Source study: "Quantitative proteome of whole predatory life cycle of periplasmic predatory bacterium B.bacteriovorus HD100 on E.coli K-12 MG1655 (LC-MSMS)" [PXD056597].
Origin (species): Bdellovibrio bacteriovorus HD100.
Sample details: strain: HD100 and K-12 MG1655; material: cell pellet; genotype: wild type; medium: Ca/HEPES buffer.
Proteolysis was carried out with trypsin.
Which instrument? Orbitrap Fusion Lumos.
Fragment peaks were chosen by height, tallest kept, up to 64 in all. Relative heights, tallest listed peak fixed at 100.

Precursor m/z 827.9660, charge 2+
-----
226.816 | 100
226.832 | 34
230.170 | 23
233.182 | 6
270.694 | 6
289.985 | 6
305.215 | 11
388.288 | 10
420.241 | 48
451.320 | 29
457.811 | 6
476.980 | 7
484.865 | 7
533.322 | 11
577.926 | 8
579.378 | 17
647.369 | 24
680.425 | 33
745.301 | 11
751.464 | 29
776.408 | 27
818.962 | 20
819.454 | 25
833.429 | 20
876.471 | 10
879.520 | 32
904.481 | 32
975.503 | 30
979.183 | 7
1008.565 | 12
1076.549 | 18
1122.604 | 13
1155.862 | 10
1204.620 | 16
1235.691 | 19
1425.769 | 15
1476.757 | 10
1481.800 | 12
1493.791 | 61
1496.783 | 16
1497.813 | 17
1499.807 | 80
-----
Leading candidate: [TMTpro]-DLNEGAATQK[TMTpro]
Assignment confidence: secure, 99%
Mods: a TMTpro tag on the N-terminus and a TMTpro tag on K10; Formula: C58[13C]14H121N15[15N]4O24; Calculated mass: 1653.9183 Da; Matched intensity: 47%; Precursor neutral mass: 1653.917 Da
Fragment ions:
m/z 451.320: y1
m/z 579.378: y2
m/z 680.425: y3
m/z 751.464: y4
m/z 879.520: y6
m/z 1008.565: y7
m/z 1122.604: y8
m/z 1235.691: y9
m/z 420.241: b1
m/z 533.322: b2
m/z 647.369: b3
m/z 776.408: b4
m/z 833.429: b5
m/z 975.503: b7
m/z 1076.549: b8
m/z 1204.620: b9
m/z 818.962: precursor-H2O 2+
m/z 819.454: precursor-NH3 2+
m/z 305.215: intact tag